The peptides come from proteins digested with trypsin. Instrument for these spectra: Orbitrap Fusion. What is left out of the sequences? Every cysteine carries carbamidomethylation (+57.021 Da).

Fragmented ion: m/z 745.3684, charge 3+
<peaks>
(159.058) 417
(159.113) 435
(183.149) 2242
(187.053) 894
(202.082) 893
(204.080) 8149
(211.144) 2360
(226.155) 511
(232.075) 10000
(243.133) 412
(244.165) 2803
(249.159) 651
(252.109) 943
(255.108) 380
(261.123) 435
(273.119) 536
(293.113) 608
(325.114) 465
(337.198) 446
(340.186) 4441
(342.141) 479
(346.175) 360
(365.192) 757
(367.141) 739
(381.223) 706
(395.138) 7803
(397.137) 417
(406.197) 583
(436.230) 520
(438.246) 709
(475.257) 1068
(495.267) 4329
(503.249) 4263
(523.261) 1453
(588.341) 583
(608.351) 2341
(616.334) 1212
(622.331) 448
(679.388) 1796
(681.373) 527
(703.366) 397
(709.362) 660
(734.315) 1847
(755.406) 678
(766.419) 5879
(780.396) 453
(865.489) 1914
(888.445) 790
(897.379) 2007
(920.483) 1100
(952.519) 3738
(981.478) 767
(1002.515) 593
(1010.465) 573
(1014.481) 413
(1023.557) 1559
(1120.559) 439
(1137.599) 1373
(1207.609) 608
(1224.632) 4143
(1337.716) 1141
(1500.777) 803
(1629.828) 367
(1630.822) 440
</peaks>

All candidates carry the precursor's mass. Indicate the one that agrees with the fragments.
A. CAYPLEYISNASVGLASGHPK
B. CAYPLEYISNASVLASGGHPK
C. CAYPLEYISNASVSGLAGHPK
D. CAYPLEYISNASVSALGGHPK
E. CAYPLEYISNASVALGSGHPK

Candidate D: CAYPLEYISNASVSALGGHPK. A count of matched b and y ions gives 18 for A, 19 for B, 19 for C, 21 for D and 18 for E.

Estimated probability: 99%
Assignments: 183.149 (int(PL-CO)); 202.082 (int(SN)); 204.080 (a2+); 211.144 (int(PL)); 226.155 (y2-H2O+); 232.075 (b2+); 243.133 (int(LE)); 244.165 (y2+); 252.109 (int(GGH)); 255.108 (int(SNA-H2O)); 261.123 (int(YP)); 273.119 (int(SNA)); 293.113 (int(EY)); 340.186 (int(PLE)); 365.192 (int(LGGH)); 367.141 (a3+); 381.223 (y3+); 395.138 (b3+); 406.197 (int(LEY)); 438.246 (y4+); 495.267 (y5+); 503.249 (int(YPLE)); 608.351 (y6+); 616.334 (int(PLEYI)); 679.388 (y7+); 703.366 (int(PLEYIS)); 734.315 (b6+); 766.419 (y8+); 865.489 (y9+); 897.379 (b7+); 920.483 (y18++); 952.519 (y10+); 1010.465 (b8+); 1023.557 (y11+); 1137.599 (y12+); 1207.609 (y13-NH3+); 1224.632 (y13+); 1337.716 (y14+); 1500.777 (y15+); 1629.828 (y16+); 1630.822 (y16+ iso1)